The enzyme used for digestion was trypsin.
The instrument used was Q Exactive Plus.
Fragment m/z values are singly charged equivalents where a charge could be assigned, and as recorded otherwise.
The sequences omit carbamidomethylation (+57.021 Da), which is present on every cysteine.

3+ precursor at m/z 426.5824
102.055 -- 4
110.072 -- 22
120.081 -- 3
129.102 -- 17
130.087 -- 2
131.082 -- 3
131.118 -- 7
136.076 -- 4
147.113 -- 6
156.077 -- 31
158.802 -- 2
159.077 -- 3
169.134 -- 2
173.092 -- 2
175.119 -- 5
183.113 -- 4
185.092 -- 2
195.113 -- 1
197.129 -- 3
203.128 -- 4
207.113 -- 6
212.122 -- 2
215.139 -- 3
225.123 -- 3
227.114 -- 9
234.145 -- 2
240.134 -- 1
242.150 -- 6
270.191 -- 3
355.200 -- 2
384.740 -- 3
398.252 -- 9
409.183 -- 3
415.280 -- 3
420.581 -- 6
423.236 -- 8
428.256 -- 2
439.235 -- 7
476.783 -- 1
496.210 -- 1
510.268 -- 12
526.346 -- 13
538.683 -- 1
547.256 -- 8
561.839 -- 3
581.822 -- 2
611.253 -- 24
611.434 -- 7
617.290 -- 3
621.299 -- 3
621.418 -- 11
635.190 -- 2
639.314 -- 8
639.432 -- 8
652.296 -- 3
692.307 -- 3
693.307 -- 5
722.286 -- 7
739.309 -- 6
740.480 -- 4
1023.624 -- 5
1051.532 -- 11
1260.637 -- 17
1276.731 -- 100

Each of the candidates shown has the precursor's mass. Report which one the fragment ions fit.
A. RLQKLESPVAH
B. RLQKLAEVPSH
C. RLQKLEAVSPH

Option A.

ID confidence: secure
Assignments: 102.055 -> Imm-E, 110.072 -> Imm-H, 156.077 -> y1, 212.122 -> y4^2, 227.114 -> y2, 270.191 -> b2, 355.200 -> int. SPVA, 384.740 -> b6^2, 398.252 -> b3, 420.581 -> parent-H2O^3, 423.236 -> y4, 428.256 -> b7^2, 476.783 -> b8^2, 510.268 -> y5, 526.346 -> b4, 561.839 -> b10^2, 611.434 -> a5, 621.299 -> y6-H2O, 621.418 -> b5-H2O, 639.314 -> y6, 639.432 -> b5